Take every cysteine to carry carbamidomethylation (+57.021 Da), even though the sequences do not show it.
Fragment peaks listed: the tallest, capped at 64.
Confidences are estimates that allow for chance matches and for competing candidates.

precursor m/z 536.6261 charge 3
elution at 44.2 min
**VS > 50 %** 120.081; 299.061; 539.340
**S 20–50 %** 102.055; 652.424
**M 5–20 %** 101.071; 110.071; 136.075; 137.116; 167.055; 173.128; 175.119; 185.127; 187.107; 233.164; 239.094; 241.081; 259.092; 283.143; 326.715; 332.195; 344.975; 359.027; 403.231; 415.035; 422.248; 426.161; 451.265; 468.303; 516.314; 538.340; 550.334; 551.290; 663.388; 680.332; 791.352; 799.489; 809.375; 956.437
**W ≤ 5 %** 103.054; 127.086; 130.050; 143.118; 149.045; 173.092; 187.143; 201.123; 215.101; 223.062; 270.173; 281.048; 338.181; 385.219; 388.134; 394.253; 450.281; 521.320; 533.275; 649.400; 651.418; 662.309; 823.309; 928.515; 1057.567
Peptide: K[Label:13C(6)15N(2)]ADVEEEFLAFR[Label:13C(6)15N(4)]K[Label:13C(6)15N(2)]
Certainty: very strong, 99%
Precursor mass error: -0.0 ppm
Matched intensity: 54%
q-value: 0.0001
From protein: Proliferation marker protein Ki-67 (MKI67, P46013)
Position in protein: 1883-1895
Species: Homo sapiens
What each peak is:
mz,ion
468.303,y3
539.340,y4
270.173,y4++
652.424,y5
326.715,y5++
799.489,y6
1057.567,y8
422.248,b4
551.290,b5
680.332,b6
809.375,b7
956.437,b8
137.116,y1-H2O
533.275,b5-H2O
394.253,a4
185.127,LA internal
187.107,DV-CO internal
215.101,DV internal
241.081,EE-H2O internal
259.092,EE internal
332.195,FLA internal
385.219,AFR[Label:13C(6)15N(4)] internal
388.134,EEE internal
102.055,immonium E
120.081,immonium F

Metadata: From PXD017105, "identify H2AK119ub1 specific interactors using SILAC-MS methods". This sample is of Homo sapiens origin. Sample details: strain: HEK293T; material: nuclear extract pull-down; extract: mononucleosome pull-down, in-gel digest; bait: H2AK119ub1 mononucleosome and unmodified H2A mononucleosome mixed. Cleavage enzyme: trypsin. Precursors were fragmented using HCD; instrument: Q Exactive.